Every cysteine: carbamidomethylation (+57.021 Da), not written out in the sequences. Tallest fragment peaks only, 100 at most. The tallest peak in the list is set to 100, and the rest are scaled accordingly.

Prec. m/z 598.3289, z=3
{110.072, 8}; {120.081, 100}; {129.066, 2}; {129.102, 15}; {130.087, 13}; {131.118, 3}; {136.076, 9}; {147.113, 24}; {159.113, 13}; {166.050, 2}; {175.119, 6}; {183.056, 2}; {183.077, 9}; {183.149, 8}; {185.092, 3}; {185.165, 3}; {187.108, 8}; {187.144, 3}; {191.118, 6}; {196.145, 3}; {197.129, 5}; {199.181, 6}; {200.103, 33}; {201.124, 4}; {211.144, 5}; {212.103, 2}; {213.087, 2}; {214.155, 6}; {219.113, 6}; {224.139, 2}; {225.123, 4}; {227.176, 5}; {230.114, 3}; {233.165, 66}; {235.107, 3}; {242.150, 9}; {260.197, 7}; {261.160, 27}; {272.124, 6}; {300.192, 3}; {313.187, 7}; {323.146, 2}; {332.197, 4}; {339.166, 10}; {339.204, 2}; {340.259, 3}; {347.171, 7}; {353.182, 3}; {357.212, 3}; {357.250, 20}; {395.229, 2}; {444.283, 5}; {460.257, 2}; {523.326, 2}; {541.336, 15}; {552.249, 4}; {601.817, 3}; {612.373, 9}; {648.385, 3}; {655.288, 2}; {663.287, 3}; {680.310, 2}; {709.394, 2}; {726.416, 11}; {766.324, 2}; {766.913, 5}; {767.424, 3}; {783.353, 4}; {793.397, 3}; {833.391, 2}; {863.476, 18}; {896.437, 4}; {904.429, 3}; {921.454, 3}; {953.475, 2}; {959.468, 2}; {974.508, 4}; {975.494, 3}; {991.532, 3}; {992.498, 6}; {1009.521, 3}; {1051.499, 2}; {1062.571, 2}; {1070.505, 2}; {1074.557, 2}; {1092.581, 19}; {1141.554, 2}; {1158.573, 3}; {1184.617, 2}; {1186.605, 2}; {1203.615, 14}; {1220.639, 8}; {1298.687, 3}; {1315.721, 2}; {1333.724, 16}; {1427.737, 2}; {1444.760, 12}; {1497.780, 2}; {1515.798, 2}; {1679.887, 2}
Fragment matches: 110.072 is immonium H, 120.081 is immonium F, 129.102 is y1-H2O, 130.087 is y1-NH3, 147.113 is y1, 183.149 is internal PI-CO, 185.092 is internal PS, 191.118 is internal FA-CO, 200.103 is internal AQ, 211.144 is internal PI, 212.103 is internal QT-H2O, 214.155 is internal QL-CO, 219.113 is internal FA, 230.114 is internal QT, 233.165 is a2, 242.150 is internal QL, 260.197 is y2, 261.160 is b2, 313.187 is internal AQL, 323.146 is internal HNA, 332.197 is b3, 347.171 is internal FAQ, 353.182 is internal APSP, 357.250 is y3, 395.229 is internal PSPI, 444.283 is y4, 460.257 is b4, 523.326 is y5-H2O, 541.336 is y5, 601.817 is y11-H2O 2+, 612.373 is y6, 709.394 is y7-NH3, 726.416 is y7, 766.913 is y14 2+, 863.476 is y8, 974.508 is y9-NH3, 991.532 is y9, 1092.581 is y10, 1203.615 is y11-NH3, 1220.639 is y11, 1315.721 is y12-H2O, 1333.724 is y12, 1444.760 is y13-NH3, 1679.887 is y15
Suggested sequence: LFAQLQTQHNAPSPIK - firm, 99%
Modified residues: none | Chemical formula: C81H129N23O23 | Calculated monoisotopic mass: 1791.9632 Da | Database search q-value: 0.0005 | Residues the ladder does not order: none

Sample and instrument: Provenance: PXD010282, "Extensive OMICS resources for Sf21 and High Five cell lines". Species listed for the study: Spodoptera frugiperda and Trichoplusia ni. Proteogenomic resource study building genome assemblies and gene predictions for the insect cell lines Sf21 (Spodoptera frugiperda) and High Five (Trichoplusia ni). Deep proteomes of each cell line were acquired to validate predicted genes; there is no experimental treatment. Recorded for this sample: strain: Sf21; material: cells; extract: tryptic peptides, high pH reversed-phase prefractionated; method: MaxQuant Andromeda peak list, HCD FTMS. The proteins were cleaved with trypsin. These are deconvoluted peaks, so an ion of higher charge, the precursor included, can appear at its 1+ m/z.